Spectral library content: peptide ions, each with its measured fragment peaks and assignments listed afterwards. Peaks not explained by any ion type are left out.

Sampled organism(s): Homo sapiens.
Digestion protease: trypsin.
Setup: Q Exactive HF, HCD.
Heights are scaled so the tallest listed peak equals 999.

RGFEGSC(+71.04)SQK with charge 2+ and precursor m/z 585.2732
84.045 226 Imm-E-18
84.081 355 Imm-K-17
101.071 273 Imm-Q
129.102 875 y1-18
130.087 275 y1-17
147.113 569 y1
257.161 96 y2-18
258.145 292 y2-17
275.172 108 y2
362.204 194 y3
490.242 208 b4
536.248 71 y4
547.265 76 b5
576.263 248 precursor-18^2
576.762 999 precursor-17^2
616.280 105 b6-18
634.293 403 b6
780.344 233 a7
808.336 461 b7
877.353 174 b8-18
878.345 109 b8-17
895.373 619 b8
995.430 228 y9-18
1006.395 75 b9-17
1023.431 583 b9
Est. probability: 0.90

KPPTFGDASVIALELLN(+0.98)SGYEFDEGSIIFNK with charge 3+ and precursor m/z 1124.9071
243.134 196 LE internal
261.156 312 y2
314.172 132 ALE internal
408.224 618 y3
521.310 497 y4
557.301 111 b11^2
592.821 214 b12^2
634.394 122 y5
649.368 107 b13^2
713.884 232 b14^2
778.453 273 y7
901.445 117 b9
907.493 252 y8
1000.514 447 b10
1022.517 269 y9
1113.599 500 b11
1184.636 639 b12
1297.724 302 b13
1426.763 456 b14
1461.690 171 y12
1518.719 570 y13
1539.849 311 b15
1605.742 245 y14
1652.931 275 b16
1702.774 119 y15-18
1703.760 166 y15-17
1720.779 999 y15
1833.870 330 y16
Est. probability: 0.95

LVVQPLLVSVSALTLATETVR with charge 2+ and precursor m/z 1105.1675
175.119 226 y1
183.149 78 PL-28 internal
185.165 219 a2
201.124 114 TV internal
211.144 141 PL internal
213.160 458 b2
226.119 91 QP internal
228.135 250 VQ internal
312.229 166 b3
324.229 196 PLL internal
423.297 132 PLLV internal
440.291 98 b4
605.329 73 y5
650.435 105 b6
676.364 135 y6
763.513 99 b7
789.455 81 y7
890.499 224 y8
940.558 134 y18-18^2
1003.594 179 y9
1074.627 214 y10
1161.650 638 y11
1260.726 216 y12
1347.752 958 y13
1446.821 609 y14
1559.907 244 y15
1672.980 85 y16
1770.052 999 y17
Est. probability: 0.99

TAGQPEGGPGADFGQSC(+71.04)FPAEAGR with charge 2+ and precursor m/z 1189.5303
173.092 230 b2
175.119 86 y1
227.103 75 PE internal
232.141 151 y2
303.178 250 y3
341.146 119 b4-17
358.173 176 b4
432.220 116 y4
566.258 89 b6-18
584.269 70 b6
600.310 999 y6
680.299 96 b8-18
681.285 209 b8-17
698.310 99 b8
747.378 263 y7
840.875 168 y16^2
897.897 74 y18^2
921.426 176 y8
1001.939 111 y20-18^2
1002.436 159 y20-17^2
1008.458 345 y9
1010.945 889 y20^2
1136.514 98 y10
1193.538 363 y11
1340.608 488 y12
1455.635 350 y13
1526.681 116 y14
1583.704 75 y15
1680.747 505 y16
1737.773 248 y17
1794.803 391 y18
1923.844 76 y19
2020.887 472 y20
Est. probability: 0.90